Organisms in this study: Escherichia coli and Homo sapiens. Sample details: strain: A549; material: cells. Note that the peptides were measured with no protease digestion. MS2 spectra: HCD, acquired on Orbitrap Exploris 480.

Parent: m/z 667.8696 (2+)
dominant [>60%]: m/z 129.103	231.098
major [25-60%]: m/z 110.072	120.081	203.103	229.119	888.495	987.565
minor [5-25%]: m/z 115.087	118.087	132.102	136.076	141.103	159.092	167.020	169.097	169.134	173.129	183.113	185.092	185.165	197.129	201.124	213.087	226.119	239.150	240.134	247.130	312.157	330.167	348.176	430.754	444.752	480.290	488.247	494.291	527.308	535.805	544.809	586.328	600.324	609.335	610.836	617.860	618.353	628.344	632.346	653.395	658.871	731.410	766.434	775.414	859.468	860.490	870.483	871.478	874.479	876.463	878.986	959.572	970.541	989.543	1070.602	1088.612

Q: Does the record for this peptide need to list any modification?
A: No, none to report.

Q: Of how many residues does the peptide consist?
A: Peptide length = 12 residues.

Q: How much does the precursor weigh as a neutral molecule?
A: Computed: 1333.725 Da. Method: (m/z − 1.00728) × 2.

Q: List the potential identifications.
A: KQKGADFLVTEV, 99%

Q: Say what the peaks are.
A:
y1: 118.087
y2: 247.130
y3: 348.176
b6: 628.344
b7: 775.414
b8: 888.495
b8++: 444.752
b9: 987.565
b9++: 494.291
b10: 1088.612
b10++: 544.809
b11++: 609.335
y2-H2O: 229.119
y3-H2O: 330.167
b2-H2O: 239.150
b2-NH3: 240.134
b8-H2O: 870.483
b8-NH3: 871.478
b9-NH3: 970.541
b10-H2O: 1070.602
b10-H2O++: 535.805
b11-H2O++: 600.324
a9: 959.572
precursor-H2O++: 658.871
internal VT-CO: 173.129
internal VT-H2O: 183.113
internal VT: 201.124
internal TE-CO: 203.103
internal TE-H2O: 213.087
internal TE: 231.098
imm(F): 120.081

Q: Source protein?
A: Pyruvate kinase PKM (PKM, P14618, Homo sapiens), residues 186 to 197.

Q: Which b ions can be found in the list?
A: b6, b7, b8, b9, b10 and b11.